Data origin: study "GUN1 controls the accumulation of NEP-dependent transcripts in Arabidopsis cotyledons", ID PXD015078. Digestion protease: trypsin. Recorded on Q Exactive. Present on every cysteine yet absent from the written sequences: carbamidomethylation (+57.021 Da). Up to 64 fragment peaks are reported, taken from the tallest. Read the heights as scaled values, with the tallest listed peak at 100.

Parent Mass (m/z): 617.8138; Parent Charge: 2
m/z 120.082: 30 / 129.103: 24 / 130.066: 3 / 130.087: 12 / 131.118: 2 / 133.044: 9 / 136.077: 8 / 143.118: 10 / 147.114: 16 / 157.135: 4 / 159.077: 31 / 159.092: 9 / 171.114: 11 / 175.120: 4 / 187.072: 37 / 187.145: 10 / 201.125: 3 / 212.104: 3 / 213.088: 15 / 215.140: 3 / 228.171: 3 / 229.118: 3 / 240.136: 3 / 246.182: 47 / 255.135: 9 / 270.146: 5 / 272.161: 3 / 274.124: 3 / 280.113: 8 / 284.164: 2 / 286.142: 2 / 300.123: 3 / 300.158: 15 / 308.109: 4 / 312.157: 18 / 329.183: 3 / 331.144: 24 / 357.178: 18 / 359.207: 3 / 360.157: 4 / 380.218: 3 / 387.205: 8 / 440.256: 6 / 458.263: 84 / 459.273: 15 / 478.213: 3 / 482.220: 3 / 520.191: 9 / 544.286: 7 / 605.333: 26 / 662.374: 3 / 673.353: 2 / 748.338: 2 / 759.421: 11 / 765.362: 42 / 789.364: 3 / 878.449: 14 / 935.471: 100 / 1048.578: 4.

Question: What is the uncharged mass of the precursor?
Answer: (m/z − 1.00728) × 2 = 1233.613 Da.

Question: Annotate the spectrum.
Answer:
ion	m/z
y1 +K	147.114
y2 +V	246.182
y4 +PD	458.263
y5 +F	605.333
y6 +C	765.362
y7 +L	878.449
y8 +G	935.471
b2 +DA	187.072
b3 +I	300.158
b4 +G	357.178
y1-H2O	129.103
y1-NH3	130.087
y2-H2O	228.171
y4-H2O	440.256
y6-NH3	748.338
a2	159.077
a3	272.161
a4	329.183
internal-IG-CO	143.118
internal-IG	171.114
internal-PD	213.088
internal-LC	274.124
internal-CF-CO	280.113
internal-CF	308.109
internal-PDV	312.157
internal-GLC	331.144
internal-FPD	360.157
internal-GLCF	478.213
internal-CFPD	520.191
imm(F)	120.082
imm(C(cam))	133.044

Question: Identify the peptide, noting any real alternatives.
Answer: DAIGLCFPDVK 0.99

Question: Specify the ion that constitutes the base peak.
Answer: Identity of m/z 935.471: y8 - the last 8 residues (GLCFPDVK), charge 1+.

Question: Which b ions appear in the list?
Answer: b2, b3 and b4.

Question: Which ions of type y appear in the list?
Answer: y1, y2, y4, y5, y6, y7 and y8.

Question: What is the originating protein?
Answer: Glycerophosphodiester phosphodiesterase GDPDL4 (GDPDL4, Q9FJ62), residues 92 to 102 (other genes whose proteins hold it: 3).